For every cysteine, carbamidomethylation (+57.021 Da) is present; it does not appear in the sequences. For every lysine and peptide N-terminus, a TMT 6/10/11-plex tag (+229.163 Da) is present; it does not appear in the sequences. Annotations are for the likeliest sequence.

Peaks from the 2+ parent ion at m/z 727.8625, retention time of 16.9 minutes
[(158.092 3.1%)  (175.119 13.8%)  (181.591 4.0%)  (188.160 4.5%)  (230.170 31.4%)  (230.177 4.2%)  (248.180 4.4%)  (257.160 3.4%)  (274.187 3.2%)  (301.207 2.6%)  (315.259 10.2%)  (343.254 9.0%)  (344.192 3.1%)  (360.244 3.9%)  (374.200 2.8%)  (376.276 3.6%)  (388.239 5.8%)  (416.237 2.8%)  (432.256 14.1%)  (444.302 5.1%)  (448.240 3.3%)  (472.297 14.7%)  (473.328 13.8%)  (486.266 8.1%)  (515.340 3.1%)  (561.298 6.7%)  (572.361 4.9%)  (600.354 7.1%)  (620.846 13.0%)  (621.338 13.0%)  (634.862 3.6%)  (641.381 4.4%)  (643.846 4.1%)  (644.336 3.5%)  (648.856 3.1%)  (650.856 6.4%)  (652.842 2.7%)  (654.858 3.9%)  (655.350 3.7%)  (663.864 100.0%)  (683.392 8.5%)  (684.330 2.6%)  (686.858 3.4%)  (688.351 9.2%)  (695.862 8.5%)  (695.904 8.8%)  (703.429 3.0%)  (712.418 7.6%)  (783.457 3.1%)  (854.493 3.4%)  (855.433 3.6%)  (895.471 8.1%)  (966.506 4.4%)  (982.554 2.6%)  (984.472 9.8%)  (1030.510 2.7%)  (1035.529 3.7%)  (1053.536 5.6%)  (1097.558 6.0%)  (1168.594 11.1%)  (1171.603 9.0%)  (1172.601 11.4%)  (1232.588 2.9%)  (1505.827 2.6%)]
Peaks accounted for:
158.092  y1-NH3
175.119  y1
230.170  cleaved tag
257.160  y2-NH3
274.187  y2
315.259  a1
343.254  b1
344.192  y3-NH3
432.256  y4
444.302  a2
472.297  b2
561.298  y5
572.361  a3
600.354  b3
644.336  y6-CH4SO
683.392  b4-CH4SO
695.862  precursor-CH4SO(2+)
1030.510  b7-CH4SO
Top hit: LEQM[Oxidation]M[Oxidation]EASVR
Posterior probability: 99%
Elemental formula: C56[13C]4H104N15[15N]O21S2
Theoretical neutral mass: 1453.7108 Da
Share of listed intensity explained: 31%
Cleavages seen: 7 of 9
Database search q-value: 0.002
Source protein: Vacuolar protein sorting 13 homolog C (Vps13c, A0A8I5ZMR7)
Protein positions: 2115-2124
Order not shown by the fragments: A7-S8

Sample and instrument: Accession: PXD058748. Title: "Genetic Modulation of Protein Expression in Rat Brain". In terms of species, the sample is from Rattus norvegicus. Experimental condition: material: whole brain. Enzymatic digestion was performed using trypsin. MS instrument: Orbitrap Fusion | fragmentation: HCD.